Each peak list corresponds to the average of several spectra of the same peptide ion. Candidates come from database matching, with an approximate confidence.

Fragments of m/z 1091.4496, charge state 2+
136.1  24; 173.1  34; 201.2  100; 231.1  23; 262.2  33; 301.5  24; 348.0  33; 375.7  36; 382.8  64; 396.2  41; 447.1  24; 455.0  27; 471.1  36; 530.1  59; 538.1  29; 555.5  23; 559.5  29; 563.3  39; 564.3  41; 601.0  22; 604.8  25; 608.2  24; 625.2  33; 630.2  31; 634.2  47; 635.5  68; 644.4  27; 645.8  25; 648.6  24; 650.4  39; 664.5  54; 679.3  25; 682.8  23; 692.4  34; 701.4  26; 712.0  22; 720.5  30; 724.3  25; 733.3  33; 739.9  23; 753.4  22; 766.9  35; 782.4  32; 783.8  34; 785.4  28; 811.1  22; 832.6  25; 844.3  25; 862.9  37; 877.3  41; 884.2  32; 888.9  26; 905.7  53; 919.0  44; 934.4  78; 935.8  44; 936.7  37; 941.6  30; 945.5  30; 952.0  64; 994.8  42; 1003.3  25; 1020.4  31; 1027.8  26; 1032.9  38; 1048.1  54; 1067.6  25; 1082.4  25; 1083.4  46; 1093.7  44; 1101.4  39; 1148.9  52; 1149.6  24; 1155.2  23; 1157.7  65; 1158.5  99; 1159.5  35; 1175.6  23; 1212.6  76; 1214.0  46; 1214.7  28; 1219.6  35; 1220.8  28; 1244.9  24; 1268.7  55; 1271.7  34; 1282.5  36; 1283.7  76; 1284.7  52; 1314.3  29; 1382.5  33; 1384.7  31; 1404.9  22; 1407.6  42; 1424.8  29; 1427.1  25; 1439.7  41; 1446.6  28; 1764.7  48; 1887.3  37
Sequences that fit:
1) TVMSEMGYAMM(+15.99)GSGVASGEDR, medium
2) TVMSEMGYAM(+15.99)MGSGVASGEDR, very low
Organism: Escherichia coli
Peak assignments (top candidate): y5 at 563.3; y6 at 634.2; y7 at 733.3; y9 at 877.3; y10 at 934.4; y12 at 1212.6; y13 at 1283.7; y14 at 1446.6; y14^2+ at 724.3; b2 at 201.2; b6 at 679.3; b10 at 1101.4; a2 at 173.1; parent-18^2+ at 1082.4; Y immonium at 136.1; y13 M+1 at 1284.7

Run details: Sample origin: Escherichia coli. For these spectra the fragmentation method was HCD. Fragment masses are of low resolution, good to about 0.5 m/z.